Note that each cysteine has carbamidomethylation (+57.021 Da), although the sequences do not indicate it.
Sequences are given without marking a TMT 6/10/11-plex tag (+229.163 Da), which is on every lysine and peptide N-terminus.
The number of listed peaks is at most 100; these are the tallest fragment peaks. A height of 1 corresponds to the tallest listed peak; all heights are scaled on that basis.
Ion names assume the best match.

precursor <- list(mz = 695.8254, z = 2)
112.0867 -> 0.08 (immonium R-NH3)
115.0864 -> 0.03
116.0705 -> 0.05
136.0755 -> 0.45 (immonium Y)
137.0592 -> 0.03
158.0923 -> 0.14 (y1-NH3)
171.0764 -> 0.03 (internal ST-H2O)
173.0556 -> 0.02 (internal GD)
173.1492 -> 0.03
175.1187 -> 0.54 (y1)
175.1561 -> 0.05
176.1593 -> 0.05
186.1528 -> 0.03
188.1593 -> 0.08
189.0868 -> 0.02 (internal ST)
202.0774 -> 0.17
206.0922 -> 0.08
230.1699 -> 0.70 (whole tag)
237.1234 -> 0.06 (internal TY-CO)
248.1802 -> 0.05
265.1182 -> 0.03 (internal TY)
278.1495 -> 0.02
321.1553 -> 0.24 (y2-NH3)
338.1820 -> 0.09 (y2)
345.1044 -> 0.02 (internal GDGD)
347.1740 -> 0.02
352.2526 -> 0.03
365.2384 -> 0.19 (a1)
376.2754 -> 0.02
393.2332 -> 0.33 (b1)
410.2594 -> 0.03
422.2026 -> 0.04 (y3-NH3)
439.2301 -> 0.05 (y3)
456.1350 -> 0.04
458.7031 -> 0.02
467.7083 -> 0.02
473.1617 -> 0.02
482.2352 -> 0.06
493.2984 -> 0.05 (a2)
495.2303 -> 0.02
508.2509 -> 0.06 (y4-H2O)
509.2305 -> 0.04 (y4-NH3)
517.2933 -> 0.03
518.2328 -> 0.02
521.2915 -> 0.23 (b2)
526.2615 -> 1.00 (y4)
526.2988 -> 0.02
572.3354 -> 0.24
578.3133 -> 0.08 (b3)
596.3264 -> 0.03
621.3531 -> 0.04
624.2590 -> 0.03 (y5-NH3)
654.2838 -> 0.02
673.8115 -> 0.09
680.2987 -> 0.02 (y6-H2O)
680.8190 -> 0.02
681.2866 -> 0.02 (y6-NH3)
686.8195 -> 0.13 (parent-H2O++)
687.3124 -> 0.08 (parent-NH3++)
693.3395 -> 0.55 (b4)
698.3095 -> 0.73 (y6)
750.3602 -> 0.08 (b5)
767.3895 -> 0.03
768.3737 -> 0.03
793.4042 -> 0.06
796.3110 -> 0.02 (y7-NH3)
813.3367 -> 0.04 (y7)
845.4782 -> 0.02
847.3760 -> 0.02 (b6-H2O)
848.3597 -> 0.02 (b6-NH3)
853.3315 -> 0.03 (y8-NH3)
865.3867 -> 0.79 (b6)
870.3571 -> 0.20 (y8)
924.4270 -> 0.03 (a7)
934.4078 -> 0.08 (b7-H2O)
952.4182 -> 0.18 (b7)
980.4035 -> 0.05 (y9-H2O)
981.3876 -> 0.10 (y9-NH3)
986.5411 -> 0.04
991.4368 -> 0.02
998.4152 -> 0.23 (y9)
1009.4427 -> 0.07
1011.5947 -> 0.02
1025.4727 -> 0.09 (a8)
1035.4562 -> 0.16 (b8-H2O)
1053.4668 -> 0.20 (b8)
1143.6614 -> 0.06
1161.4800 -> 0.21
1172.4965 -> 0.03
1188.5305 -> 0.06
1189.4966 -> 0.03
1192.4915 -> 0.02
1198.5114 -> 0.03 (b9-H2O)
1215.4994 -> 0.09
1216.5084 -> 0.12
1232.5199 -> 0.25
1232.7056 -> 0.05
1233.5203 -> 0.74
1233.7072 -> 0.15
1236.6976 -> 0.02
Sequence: YQGDGDSTYR 99%
Modified residues: only the fixed ones
Molecular formula: C56[13C]4H88N15[15N]O22
Monoisotopic mass: 1389.6364 Da
Mass error: -0.1 ppm
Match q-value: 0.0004
Specificity: one end was not made by the enzyme

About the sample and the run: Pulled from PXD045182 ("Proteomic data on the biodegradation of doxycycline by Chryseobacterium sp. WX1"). The sample was sourced from Chryseobacterium sp. P567. The sample: strain: WX1; material: cells; time: 24 h; medium: doxycycline degradation medium. Digestion of the proteins employed trypsin. Peptides were fragmented with HCD and the spectra were recorded on Orbitrap Exploris 480.